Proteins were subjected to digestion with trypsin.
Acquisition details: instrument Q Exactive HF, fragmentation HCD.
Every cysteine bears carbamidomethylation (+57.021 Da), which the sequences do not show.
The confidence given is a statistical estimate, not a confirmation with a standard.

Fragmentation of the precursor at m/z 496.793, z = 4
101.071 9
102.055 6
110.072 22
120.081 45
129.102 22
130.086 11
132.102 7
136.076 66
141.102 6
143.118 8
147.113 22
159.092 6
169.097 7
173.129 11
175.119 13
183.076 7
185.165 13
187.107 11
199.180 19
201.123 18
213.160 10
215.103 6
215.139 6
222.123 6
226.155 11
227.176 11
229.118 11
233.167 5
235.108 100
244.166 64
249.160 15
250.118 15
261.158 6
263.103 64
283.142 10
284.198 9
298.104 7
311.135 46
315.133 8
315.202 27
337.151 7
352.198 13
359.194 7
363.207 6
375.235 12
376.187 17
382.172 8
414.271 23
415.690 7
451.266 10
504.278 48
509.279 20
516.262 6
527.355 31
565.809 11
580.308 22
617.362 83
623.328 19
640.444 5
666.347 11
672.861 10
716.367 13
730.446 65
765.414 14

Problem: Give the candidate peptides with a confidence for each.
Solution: LTHVEPPKDLDVILVAPK
ID confidence: near certain

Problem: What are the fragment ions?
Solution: 102.055 (imm E), 110.072 (imm H), 129.102 (y1-H2O), 130.086 (y1-NH3), 147.113 (y1), 215.139 (b2), 226.155 (y2-H2O), 244.166 (y2), 284.198 (internal LVA), 315.202 (y3), 352.198 (b3), 414.271 (y4), 451.266 (b4), 527.355 (y5), 565.809 (b10++), 580.308 (b5), 623.328 (b11++), 640.444 (y6), 666.347 (internal PPKDLD), 672.861 (b12++)

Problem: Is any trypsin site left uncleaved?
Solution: 1, C-terminal to K8.

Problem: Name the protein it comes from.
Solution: Ketol-acid reductoisomerase, mitochondrial (ILV5, P06168), residues 180 to 197.